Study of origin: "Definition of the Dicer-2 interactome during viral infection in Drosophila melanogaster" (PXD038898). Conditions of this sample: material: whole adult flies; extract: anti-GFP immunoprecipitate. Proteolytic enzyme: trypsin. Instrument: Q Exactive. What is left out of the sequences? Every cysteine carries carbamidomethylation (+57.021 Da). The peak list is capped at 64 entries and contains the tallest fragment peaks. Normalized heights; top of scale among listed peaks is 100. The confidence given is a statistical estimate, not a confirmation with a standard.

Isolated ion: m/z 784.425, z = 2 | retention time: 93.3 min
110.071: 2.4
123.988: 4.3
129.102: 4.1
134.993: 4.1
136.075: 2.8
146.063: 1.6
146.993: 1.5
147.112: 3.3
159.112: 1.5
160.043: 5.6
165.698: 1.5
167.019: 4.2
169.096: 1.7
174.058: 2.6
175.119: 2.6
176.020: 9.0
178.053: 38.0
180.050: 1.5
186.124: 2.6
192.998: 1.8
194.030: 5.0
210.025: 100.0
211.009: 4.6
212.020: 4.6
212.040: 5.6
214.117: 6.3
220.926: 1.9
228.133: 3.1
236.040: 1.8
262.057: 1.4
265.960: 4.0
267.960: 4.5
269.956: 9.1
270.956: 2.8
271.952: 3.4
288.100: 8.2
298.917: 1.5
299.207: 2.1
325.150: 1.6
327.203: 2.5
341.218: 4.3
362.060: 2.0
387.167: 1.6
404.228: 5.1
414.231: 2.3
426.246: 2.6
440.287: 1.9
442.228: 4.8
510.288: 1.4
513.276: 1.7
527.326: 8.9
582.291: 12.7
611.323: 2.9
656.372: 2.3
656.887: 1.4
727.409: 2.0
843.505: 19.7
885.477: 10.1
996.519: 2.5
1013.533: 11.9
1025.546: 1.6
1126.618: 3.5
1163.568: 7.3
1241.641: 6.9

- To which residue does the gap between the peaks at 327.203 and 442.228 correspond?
  Here the gap is 115.025, a match for aspartate (D) with its residue mass of 115.027.

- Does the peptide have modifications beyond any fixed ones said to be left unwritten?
  Nope.

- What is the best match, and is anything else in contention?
  GGVIDIQTGAEPGVVR
ID confidence: 99%

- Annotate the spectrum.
  1013.533 -> y10+ | 885.477 -> y9+ | 527.326 -> y5+ | 1241.641 -> y12+ | 214.117 -> b3+ | 442.228 -> b5+ | 1126.618 -> y11+ | 175.119 -> y1+ | 186.124 -> a3+ | 327.203 -> b4+ | 996.519 -> y10-NH3+ | 656.372 -> y6+ | 414.231 -> a5+ | 299.207 -> a4+ | 727.409 -> y7+

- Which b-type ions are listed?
  b3, b4 and b5.

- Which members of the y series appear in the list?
  y1, y5, y6, y7, y9, y10, y11 and y12.